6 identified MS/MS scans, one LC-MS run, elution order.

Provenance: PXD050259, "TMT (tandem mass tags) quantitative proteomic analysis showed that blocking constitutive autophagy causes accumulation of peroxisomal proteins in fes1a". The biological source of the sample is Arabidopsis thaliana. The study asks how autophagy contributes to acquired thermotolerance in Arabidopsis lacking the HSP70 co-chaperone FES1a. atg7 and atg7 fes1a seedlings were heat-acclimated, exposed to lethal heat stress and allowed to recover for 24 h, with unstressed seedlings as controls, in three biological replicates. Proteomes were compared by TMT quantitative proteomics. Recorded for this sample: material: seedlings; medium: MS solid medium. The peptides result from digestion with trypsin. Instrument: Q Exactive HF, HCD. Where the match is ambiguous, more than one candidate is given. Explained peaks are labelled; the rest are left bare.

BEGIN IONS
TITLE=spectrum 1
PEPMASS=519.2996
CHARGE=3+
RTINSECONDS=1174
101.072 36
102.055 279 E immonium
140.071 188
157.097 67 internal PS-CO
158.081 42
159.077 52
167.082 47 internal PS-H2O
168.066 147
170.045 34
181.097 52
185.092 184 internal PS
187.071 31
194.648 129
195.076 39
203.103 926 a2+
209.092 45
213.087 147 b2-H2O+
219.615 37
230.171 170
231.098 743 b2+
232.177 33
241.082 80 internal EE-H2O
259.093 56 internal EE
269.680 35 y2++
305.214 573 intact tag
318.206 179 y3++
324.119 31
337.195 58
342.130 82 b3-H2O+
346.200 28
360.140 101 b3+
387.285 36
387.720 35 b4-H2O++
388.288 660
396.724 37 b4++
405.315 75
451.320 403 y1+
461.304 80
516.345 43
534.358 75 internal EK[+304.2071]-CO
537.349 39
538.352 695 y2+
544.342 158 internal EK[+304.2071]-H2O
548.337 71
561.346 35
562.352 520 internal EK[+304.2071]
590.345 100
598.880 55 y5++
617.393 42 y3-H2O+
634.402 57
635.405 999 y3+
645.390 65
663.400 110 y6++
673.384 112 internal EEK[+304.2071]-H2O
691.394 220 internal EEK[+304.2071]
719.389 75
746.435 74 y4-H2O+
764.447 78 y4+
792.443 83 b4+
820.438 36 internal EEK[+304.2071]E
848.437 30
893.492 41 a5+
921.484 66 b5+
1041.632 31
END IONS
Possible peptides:
* TEEK[+304.2071]EPSK[+304.2071] (0.99)

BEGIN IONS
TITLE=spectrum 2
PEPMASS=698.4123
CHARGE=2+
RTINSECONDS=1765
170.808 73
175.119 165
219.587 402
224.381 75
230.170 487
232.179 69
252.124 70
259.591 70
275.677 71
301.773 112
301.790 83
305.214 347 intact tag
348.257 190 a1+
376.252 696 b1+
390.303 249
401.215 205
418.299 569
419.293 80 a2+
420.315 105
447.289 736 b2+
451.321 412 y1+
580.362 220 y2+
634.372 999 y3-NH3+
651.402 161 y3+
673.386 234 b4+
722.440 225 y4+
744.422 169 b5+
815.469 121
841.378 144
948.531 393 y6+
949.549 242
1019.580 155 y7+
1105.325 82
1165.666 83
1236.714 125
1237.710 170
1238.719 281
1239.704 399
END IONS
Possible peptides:
* [+304.2071]-AAPEAAEK[+304.2071] as its M+1 isotope (0.99)

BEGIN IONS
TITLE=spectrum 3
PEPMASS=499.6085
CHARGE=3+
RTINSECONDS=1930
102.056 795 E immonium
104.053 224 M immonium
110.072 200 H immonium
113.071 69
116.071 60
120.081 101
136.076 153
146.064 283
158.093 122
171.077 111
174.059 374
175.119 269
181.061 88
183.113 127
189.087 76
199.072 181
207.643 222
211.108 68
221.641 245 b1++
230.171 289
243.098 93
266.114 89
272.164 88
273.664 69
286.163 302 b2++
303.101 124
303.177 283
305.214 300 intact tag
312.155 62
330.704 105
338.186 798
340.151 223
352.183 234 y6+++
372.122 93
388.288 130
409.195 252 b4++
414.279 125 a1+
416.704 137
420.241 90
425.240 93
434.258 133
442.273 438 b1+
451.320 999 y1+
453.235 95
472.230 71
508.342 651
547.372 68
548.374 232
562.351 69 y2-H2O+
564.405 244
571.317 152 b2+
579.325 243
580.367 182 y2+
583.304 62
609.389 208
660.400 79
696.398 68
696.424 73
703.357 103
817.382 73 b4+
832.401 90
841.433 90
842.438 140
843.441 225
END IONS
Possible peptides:
* [+304.2071]-HEMDVEK[+304.2071] as its M+1 isotope (0.95)

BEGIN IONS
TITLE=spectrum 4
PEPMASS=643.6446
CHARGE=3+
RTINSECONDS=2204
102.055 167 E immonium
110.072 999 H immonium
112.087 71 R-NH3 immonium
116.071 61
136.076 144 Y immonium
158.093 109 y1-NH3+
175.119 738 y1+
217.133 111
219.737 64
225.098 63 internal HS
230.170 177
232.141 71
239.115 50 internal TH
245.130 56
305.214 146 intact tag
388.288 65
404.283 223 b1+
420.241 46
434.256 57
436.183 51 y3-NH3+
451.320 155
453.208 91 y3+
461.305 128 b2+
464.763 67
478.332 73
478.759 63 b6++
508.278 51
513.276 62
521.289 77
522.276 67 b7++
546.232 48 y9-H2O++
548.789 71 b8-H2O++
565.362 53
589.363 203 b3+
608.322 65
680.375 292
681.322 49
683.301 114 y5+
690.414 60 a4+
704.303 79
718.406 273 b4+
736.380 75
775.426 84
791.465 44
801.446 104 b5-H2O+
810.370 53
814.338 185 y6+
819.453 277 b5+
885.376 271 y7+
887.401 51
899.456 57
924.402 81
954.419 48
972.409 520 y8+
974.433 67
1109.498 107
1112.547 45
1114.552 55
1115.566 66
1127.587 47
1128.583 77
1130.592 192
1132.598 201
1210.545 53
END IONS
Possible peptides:
* [+304.2071]-VGQETHSAMTEYDR as its M+1 isotope (0.99)

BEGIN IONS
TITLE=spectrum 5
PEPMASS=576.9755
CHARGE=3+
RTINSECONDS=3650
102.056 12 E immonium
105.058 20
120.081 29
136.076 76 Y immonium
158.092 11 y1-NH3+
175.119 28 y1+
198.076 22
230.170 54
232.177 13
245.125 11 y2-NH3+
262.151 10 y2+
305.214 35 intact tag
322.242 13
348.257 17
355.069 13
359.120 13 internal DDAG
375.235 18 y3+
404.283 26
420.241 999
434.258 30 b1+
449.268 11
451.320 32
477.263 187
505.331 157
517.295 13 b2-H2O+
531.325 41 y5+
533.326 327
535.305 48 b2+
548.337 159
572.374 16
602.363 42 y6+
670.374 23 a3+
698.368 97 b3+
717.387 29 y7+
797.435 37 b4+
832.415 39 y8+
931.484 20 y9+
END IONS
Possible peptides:
* [+304.2071]-ETYVVDDAGVLSR as its M+1 isotope (0.99)

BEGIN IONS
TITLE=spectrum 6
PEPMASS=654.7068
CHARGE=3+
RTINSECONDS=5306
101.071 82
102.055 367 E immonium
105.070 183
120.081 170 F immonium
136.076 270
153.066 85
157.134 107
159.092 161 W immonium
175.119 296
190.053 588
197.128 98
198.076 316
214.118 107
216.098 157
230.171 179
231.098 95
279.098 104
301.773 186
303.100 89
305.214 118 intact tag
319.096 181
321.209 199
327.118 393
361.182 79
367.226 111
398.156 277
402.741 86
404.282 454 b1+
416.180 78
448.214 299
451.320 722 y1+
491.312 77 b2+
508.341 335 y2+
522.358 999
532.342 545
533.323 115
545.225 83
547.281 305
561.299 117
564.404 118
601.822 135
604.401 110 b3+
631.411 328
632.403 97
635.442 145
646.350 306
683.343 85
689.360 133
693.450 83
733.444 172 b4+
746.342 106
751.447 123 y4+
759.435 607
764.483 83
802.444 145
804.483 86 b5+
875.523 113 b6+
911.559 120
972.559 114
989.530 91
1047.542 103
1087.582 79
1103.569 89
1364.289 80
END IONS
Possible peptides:
* [+304.2071]-VSIEAASTFGWGK[+304.2071] as its M+1 isotope (0.99)